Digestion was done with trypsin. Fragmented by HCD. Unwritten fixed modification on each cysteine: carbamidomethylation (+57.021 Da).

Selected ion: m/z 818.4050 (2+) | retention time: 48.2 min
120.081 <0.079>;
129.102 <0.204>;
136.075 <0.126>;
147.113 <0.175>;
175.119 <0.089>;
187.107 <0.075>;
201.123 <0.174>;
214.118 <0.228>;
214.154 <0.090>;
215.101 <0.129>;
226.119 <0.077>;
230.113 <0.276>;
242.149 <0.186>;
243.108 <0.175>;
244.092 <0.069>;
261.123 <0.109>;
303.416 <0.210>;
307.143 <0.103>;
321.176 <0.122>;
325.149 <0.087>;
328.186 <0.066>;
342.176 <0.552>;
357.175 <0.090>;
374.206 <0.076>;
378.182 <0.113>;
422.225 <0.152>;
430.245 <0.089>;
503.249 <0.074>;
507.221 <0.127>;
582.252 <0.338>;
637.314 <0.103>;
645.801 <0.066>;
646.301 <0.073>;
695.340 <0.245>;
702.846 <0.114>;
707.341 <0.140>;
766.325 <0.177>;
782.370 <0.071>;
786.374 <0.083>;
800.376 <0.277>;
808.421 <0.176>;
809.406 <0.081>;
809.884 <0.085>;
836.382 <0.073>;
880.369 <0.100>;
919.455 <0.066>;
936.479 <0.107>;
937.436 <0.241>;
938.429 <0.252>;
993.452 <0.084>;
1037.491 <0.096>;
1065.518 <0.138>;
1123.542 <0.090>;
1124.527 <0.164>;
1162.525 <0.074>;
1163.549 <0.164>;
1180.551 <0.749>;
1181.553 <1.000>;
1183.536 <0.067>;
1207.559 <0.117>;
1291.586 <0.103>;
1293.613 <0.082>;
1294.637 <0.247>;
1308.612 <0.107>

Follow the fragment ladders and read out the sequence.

The neutral mass calculated from the precursor m/z 818.4050 and charge 2+ is 1634.795 Da.

We read the y series from the C-terminus, starting from water plus a proton (19.018):
y1 147.113: +128.095 = K
y3 321.176: +174.063 = a gap consistent with S + S
y4 422.225: +101.049 = T
y5 582.252: +160.027 = C(+57.02)
y6 695.340: +113.088 = L/I
y7 808.421: +113.081 = L/I
y8 936.479: +128.058 = Q
y9 1065.518: +129.039 = E
y10 1180.551: +115.033 = D
y11 1308.612: +128.061 = Q
Going from the last y ion to the whole peptide (MH+): 327.19 = a gap, not read here

The b series goes from the N-terminus, and its starting value is a proton (1.007):
b2 215.101: +214.094 = a gap that may be D + V (this step gives no order)
b3 328.186: +113.085 = L/I

These steps get as far as <gap 214.094>LQDEQLLCT<gap 174.063>K, leaving the gaps open. Mass does not tell L from I, so L stands for either.

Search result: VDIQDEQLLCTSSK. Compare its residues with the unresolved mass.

- VD: calculated 214.095, observed 214.094
- SS: calculated 174.064, observed 174.063
The peptide's calculated mass is 1634.782 Da.

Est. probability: 0.90
Annotation: {"y1-18": 129.102, "y1": 147.113, "a2": 187.107, "b2": 215.101, "y3": 321.176, "b3": 328.186, "int(DIQ)": 357.175, "y4": 422.225, "y5": 582.252, "y11-18^2": 645.801, "y11-17^2": 646.301, "y6": 695.340, "y7": 808.421, "p-17^2": 809.884, "y8-17": 919.455, "y8": 936.479, "y9": 1065.518, "y10-18": 1162.525, "y10": 1180.551, "y10 M+1": 1181.553, "y11-17": 1291.586, "y11": 1308.612}
Probable co-eluting peptide: VNQIGSVTESIEACK (2+, m/z 817.91): b2 214.118, y2 307.143, b3 342.176, y3 378.182, y4 507.221, y6 707.341, y7 836.382